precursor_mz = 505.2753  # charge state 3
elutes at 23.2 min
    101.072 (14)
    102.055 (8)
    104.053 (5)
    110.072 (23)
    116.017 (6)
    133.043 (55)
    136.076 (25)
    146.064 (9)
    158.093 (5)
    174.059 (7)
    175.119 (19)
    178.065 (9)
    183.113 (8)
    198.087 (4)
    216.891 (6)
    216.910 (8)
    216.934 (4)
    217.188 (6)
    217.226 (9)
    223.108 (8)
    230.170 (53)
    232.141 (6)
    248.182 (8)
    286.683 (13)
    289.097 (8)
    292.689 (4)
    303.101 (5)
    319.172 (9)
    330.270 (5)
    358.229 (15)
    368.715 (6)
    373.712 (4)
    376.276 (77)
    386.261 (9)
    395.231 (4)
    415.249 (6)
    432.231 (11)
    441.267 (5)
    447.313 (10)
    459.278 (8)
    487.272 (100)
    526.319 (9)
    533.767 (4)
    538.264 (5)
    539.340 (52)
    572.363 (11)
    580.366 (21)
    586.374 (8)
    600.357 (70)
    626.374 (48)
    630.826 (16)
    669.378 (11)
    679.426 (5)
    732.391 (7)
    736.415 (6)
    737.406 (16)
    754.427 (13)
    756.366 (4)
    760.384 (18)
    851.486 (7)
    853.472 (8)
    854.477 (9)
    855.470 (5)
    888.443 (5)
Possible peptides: {"[+229.1629]-QEIC[+57.0215]QSYK[+229.1629]": "very high"}
Modifications: a TMT 6/10/11-plex tag on the N-terminus, carbamidomethylation on C4 and a TMT 6/10/11-plex tag on K8 | Formula: C60[13C]8H110N14[15N]2O20S | Bond coverage: 7 of 7 | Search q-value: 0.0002 | Order taken from the database: none
Fragment assignments: 487.272 (b2) | 376.276 (y1) | 600.357 (b3) | 133.043 (Imm-C(cam)) | 230.170 (tag ion) | 539.340 (y2) | 626.374 (y3) | 136.076 (Imm-Y) | 760.384 (b4) | 737.406 (y4-NH3) | 358.229 (b1) | 101.072 (Imm-Q) | 754.427 (y4) | 572.363 (a3) | 289.097 (C[+57.0215]Q internal) | 102.055 (Imm-E) | 459.278 (a2) | 732.391 (a4) | 368.715 (y4-H2O^2+) | 736.415 (y4-H2O) | 888.443 (b5)

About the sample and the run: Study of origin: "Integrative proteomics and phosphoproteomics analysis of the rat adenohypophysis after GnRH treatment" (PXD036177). In terms of species, the sample is from Rattus norvegicus. Recorded for this sample: material: adenohypophysis; multiplexed conditions: negative control and GnRH (gonadorelin) treated. Protein digestion was performed with trypsin. Run on Q Exactive HF, fragmented with HCD.